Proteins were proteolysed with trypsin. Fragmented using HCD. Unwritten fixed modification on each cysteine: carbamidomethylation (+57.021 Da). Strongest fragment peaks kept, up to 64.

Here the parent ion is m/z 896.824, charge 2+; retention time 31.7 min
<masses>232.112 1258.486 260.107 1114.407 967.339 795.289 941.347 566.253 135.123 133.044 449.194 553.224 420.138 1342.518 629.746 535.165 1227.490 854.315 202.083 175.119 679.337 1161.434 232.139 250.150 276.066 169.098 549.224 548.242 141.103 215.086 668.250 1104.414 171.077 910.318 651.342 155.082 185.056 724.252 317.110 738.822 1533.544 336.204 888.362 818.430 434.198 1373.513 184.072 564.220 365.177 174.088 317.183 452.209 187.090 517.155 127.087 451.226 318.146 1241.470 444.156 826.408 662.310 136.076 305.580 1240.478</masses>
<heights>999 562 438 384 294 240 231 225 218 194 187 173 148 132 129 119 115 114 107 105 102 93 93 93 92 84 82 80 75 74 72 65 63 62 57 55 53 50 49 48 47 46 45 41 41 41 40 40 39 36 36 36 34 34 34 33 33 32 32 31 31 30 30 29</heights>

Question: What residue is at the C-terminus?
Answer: That is arginine (R).

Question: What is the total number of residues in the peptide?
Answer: It contains 15 residues.

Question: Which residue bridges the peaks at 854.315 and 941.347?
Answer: The separation is 87.032, consistent with serine (S) at residue mass 87.032.

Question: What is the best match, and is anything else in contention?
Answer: CVCDPGYSGEDCSMR (prob. 99%)

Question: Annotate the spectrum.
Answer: 127.087 is internal PG-CO, 133.044 is a1, 136.076 is imm Y, 155.082 is internal PG, 175.119 is y1, 232.112 is a2, 260.107 is b2, 276.066 is internal CD, 318.146 is internal PGY, 420.138 is b3, 517.155 is b4-H2O, 535.165 is b4, 553.224 is y4, 629.746 is y11 2+, 668.250 is y5, 854.315 is y7, 941.347 is y8, 1104.414 is y9, 1161.434 is y10, 1240.478 is y11-H2O, 1241.470 is y11-NH3, 1258.486 is y11, 1373.513 is y12, 1533.544 is y13